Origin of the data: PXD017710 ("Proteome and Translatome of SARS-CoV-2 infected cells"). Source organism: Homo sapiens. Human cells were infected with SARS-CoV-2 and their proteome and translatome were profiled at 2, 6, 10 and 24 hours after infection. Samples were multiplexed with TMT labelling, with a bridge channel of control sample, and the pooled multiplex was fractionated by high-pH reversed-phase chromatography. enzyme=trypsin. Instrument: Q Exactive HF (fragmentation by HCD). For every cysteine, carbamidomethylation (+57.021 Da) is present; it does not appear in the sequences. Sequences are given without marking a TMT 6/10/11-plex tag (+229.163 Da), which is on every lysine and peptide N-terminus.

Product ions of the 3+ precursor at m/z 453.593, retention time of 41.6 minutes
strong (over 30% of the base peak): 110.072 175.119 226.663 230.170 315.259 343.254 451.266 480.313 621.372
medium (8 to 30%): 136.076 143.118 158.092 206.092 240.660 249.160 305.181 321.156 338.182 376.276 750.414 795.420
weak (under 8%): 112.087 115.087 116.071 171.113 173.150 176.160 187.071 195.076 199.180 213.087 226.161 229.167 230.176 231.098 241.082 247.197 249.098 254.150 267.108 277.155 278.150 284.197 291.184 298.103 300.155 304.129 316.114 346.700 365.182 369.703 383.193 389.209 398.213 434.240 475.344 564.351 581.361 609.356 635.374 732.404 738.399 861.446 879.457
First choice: LHEEGIIYR - 0.99
Molecular formula: C59[13C]4H100N15[15N]O17 | Monoisotopic mass: 1357.7557 Da | Backbone bonds with an ion: 8 of 8 | Taxon: Homo sapiens
Identified fragments:
175.119  y1
338.182  y2
451.266  y3
564.351  y4
621.372  y5
750.414  y6
879.457  y7
343.254  b1
480.313  b2
240.660  b2^2
609.356  b3
305.181  b3^2
738.399  b4
369.703  b4^2
795.420  b5
398.213  b5^2
158.092  y1-NH3
321.156  y2-NH3
434.240  y3-NH3
732.404  y6-H2O
861.446  y7-H2O
389.209  b5-H2O^2
315.259  a1
581.361  a3
143.118  int GI-CO
171.113  int GI
187.071  int EG
249.098  int HE-H2O
249.160  int IY-CO
267.108  int HE
277.155  int IY
284.197  int GII
298.103  int EEG-H2O
300.155  int EGI
316.114  int EEG
110.072  H immonium
112.087  R-NH3 immonium
136.076  Y immonium
230.170  cleaved tag